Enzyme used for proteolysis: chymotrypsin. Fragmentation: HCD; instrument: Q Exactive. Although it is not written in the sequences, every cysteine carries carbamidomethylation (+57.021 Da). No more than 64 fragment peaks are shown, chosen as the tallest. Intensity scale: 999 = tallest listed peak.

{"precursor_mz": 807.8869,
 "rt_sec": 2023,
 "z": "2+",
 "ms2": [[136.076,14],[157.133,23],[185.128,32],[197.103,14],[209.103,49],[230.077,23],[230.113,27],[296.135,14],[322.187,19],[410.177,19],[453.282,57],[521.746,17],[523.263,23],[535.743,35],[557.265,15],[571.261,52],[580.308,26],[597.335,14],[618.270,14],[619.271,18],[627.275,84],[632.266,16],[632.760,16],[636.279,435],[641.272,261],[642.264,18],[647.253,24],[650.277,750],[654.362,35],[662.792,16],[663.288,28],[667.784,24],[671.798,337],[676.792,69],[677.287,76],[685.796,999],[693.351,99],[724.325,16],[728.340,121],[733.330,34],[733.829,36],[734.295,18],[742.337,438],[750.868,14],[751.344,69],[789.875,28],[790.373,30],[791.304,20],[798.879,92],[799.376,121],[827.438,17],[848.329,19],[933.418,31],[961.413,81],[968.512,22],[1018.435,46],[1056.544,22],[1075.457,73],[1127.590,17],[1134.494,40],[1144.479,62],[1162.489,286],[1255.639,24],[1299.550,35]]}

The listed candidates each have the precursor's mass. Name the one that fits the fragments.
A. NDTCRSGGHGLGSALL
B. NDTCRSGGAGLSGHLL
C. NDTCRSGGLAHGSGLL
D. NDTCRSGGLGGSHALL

Answer: D
b and y ions matched to peaks: 12 for A, 10 for B, 12 for C and 18 for D.

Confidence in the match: firm
Ions assigned: b14²⁺ 685.796 | b13²⁺ 650.277 | b15²⁺ 742.337 | b12 1162.489 | b13-H2O²⁺ 641.272 | precursor-NH3²⁺ 799.376 | y14²⁺ 693.351 | precursor-H2O²⁺ 798.879 | b9 961.413 | b14-NH3²⁺ 677.287 | b11 1075.457 | b14-H2O²⁺ 676.792 | b12-H2O 1144.479 | y4 453.282 | internal HA 209.103 | b10 1018.435 | a12 1134.494 | b15-NH3²⁺ 733.829 | y7 654.362 | b13 1299.550 | b15-H2O²⁺ 733.330 | internal AL 185.128 | a9 933.418 | b5 647.253 | b2 230.077 | internal AL-CO 157.133 | y11 968.512 | b7 791.304 | b8 848.329 | internal HAL 322.187 | internal SHA 296.135 | y15²⁺ 750.868 | y6 597.335